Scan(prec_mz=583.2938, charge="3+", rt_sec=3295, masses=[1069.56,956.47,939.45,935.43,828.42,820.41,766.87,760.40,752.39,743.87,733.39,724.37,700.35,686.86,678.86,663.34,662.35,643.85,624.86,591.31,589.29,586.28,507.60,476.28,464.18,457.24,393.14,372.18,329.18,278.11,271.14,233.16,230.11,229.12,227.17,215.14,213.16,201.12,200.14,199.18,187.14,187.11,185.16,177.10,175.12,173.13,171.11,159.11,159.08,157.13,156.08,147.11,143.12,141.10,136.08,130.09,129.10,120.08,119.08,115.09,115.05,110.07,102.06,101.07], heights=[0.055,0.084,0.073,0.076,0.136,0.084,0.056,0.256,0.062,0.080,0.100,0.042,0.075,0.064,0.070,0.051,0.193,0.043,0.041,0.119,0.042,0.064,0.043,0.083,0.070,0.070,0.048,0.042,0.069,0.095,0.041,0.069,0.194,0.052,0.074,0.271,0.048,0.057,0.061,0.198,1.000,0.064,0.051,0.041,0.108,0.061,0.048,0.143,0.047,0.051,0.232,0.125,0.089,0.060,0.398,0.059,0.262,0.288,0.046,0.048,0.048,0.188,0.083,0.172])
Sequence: TQVLEELDSAADSK(gg)K - almost certain, 99%
Precursor error: -2.3 ppm
Share of listed intensity explained: 24%
Backbone bonds with an ion: 11 of 14
Stretches of unproven order: T1-Q2, L4-E5, S13-K14
Fragment ions: 129.10 (y1-H2O) | 230.11 (b2) | 662.35 (y5) | 101.07 (imm(Q)) | 147.11 (y1) | 591.31 (y4) | 733.39 (y6) | 820.41 (y7) | 476.28 (y3) | 102.06 (imm(E)) | 935.43 (y8) | 700.35 (b6) | 329.18 (b3) | 130.09 (y1-NH3) | 589.29 (y10²⁺)

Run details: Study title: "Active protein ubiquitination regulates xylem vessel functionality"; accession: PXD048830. Species of origin: Arabidopsis thaliana. Recorded for this sample: material: seedling; treatment: dexamethasone (DEX); dose: 10 uM; time: 6 h; medium: Murashige and Skoog medium; extract: ubiquitin remnant (K-ε-GG) peptide immunoprecipitation. The proteins underwent trypsin digestion. Note that the data were acquired on Q Exactive Plus with HCD fragmentation.